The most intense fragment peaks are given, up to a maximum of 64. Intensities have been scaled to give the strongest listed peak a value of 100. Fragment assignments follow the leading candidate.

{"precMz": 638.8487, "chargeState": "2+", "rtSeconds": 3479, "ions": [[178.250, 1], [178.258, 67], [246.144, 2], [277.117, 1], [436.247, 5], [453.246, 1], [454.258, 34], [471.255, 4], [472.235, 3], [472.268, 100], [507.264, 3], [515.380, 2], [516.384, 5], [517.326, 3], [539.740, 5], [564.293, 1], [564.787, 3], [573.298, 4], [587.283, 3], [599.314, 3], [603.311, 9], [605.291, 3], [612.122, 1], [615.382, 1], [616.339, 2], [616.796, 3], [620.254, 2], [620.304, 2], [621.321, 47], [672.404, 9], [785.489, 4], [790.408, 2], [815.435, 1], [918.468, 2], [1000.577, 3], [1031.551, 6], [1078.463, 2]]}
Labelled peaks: 246.144 y2 +NL; 615.382 y5 +KQL; 672.404 y6 +G; 785.489 y7 +L; 1000.577 y10 +GSA; 277.117 b2 +FE; 605.291 b6; 790.408 b8 +GK; 918.468 b9 +Q; 1031.551 b10 +L; 573.298 b11++ +N; 587.283 b6-H2O; 564.293 b11-H2O++; 564.787 b11-NH3++
Top candidate: FEGSALGKQLNL (very likely)
Modified residues: none
Theoretical neutral mass: 1275.6823 Da
Precursor mass error: +0.4 ppm
Share of listed intensity explained: 13%
Backbone bonds with an ion: 8 of 11
Observed mass: 1275.683 Da

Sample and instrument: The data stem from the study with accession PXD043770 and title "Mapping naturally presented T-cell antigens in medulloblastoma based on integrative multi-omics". Taxon: Homo sapiens. Experimental condition: material: brain tumor tissue; clinical group: medulloblastoma; extract: HLA class I immunoprecipitation (W6/32). The experiment did not involve protease digestion of the sample. Data were collected with CID fragmentation on Orbitrap Fusion Lumos.